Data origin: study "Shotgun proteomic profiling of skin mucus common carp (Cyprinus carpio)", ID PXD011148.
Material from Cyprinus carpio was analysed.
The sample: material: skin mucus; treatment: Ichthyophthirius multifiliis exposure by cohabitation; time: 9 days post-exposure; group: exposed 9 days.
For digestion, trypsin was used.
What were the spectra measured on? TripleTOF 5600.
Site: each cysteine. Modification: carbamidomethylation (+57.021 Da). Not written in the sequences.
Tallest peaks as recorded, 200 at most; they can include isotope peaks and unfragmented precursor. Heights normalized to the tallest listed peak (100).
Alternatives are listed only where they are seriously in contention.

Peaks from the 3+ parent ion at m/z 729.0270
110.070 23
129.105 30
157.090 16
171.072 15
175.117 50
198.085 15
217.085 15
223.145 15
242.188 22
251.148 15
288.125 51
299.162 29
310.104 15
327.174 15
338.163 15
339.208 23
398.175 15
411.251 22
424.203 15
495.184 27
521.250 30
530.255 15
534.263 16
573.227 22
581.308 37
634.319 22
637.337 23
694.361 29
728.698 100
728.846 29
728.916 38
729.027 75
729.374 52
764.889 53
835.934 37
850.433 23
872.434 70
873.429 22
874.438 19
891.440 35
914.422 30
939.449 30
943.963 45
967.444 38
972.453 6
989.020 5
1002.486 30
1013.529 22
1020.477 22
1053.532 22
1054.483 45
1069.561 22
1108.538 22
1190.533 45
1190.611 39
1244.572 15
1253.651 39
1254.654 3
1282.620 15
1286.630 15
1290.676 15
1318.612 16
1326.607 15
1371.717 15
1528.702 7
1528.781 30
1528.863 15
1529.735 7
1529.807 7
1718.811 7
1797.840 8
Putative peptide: LGQSEAAPLQHNMNIYKDR
P(correct): 0.90
Calculated monoisotopic mass: 2184.0746 Da
Error: -7.0 ppm
Intensity explained: 20%
Cleavages seen: 7 of 18
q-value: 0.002
Measured neutral mass: 2184.059 Da
Explained peaks: 110.070 immonium H, 175.117 y1, 581.308 y4, 764.889 y12 2+, 835.934 y14 2+, 850.433 b9-NH3, 891.440 y15-H2O 2+, 943.963 y16 2+, 1053.532 y8, 1318.612 y10, 1528.781 y12